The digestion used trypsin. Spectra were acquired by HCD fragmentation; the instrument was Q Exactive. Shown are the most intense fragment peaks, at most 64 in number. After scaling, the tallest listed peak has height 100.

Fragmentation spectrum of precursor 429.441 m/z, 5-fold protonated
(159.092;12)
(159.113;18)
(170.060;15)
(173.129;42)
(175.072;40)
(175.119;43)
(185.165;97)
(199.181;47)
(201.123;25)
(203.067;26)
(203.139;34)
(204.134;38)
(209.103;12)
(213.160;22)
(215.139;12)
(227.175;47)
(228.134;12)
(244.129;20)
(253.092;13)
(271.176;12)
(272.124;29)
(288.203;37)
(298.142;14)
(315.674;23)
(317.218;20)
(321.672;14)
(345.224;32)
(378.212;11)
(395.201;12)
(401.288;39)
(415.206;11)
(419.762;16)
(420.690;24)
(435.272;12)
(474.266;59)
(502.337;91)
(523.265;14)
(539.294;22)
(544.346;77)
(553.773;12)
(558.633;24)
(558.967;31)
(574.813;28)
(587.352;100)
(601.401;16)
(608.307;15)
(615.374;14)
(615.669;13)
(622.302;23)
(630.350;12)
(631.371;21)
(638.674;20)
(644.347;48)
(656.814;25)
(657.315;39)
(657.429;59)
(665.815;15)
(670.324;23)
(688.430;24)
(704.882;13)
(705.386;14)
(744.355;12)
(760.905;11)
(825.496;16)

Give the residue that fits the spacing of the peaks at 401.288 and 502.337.
That is a gap of 101.049, so it matches threonine (T) (residue mass 101.048).

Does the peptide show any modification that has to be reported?
No, nothing to report.

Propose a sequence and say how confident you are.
{"LVSGIHQFIAHDHSVTLLR": 0.99}

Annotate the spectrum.
175.12 [y1] | 288.20 [y2] | 401.29 [y3] | 502.34 [y4] | 601.40 [y5] | 688.43 [y6] | 825.50 [y7] | 539.29 [y9^2] | 574.81 [y10^2] | 704.88 [y12^2] | 558.63 [y14^3] | 644.35 [y17^3] | 213.16 [b2] | 271.18 [y2-17] | 185.17 [a2] | 244.13 [VSG internal] | 395.20 [SGIH internal] | 558.97 [y14^3+i] | 705.39 [y12^2+i]